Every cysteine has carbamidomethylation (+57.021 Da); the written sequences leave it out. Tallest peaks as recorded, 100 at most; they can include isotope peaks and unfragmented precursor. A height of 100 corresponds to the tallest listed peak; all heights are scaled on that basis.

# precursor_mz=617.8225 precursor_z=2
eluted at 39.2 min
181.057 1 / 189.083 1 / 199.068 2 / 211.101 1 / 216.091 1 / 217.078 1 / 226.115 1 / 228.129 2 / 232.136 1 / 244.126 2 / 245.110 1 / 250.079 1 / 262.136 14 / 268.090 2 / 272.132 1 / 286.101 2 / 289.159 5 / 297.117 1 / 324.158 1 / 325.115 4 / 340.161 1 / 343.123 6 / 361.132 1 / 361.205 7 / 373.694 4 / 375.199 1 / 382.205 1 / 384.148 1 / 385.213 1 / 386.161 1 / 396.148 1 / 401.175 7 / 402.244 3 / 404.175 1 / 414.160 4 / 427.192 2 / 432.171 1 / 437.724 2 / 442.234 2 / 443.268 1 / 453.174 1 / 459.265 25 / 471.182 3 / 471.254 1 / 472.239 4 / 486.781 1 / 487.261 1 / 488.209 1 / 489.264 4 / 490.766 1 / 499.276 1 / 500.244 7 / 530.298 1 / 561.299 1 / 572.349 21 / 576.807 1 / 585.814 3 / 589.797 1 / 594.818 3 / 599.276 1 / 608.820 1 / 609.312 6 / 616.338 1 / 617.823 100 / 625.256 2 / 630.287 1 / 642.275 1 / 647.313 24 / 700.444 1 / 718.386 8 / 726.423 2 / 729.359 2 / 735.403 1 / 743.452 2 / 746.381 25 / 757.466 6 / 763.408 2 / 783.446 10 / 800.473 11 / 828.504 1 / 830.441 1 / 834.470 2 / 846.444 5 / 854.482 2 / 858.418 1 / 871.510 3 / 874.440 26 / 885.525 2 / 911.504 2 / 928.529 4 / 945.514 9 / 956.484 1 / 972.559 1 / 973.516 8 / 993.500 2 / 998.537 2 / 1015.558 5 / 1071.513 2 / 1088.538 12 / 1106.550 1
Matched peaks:
ion	m/z
y2 +DK	262.136
y3 +V	361.205
y4 +Q	489.264
y6 +FV	735.403
y7 +V	834.470
b3 +RED	401.175
b4 +V	500.244
b5 +F	647.313
b5^2+	324.158
b6 +V	746.381
b6^2+	373.694
b7 +Q	874.440
b7^2+	437.724
b8 +V	973.516
b8^2+	487.261
b9 +D	1088.538
y2-H2O	244.126
y2-NH3	245.110
y4-H2O	471.254
y4-NH3	472.239
y6-NH3	718.386
b3-NH3	384.148
b5-NH3	630.287
b6-NH3	729.359
b8-NH3	956.484
b9-NH3	1071.513
a7	846.444
a8	945.514
prec-H2O^2+	608.820
prec-NH3^2+	609.312
prec^2+	617.823
int(FVQ)	375.199
Best candidate: REDVFVQVDK
Confidence: secure, 99%
PTMs: none; Monoisotopic mass: 1233.6354 Da; Error: -4.0 ppm; Intensity explained: 61%; Bond coverage: 7 of 9; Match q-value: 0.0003; Protein match: Phage particle protein (gp38, A9J7C7); Observed mass: 1233.630 Da; Order not shown by the fragments: R1-D3

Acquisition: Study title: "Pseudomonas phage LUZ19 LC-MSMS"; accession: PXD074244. The analysed material came from Pseudomonas phage LUZ19. Proteomic characterisation of purified virions of the lytic Pseudomonas aeruginosa phage LUZ19, done alongside cryo-electron microscopy of the virion structure and cryo-electron tomography of its attachment to host cells. A single sample was analysed to identify the virion proteins. Digestion was done with trypsin. What were the spectra measured on? impact II.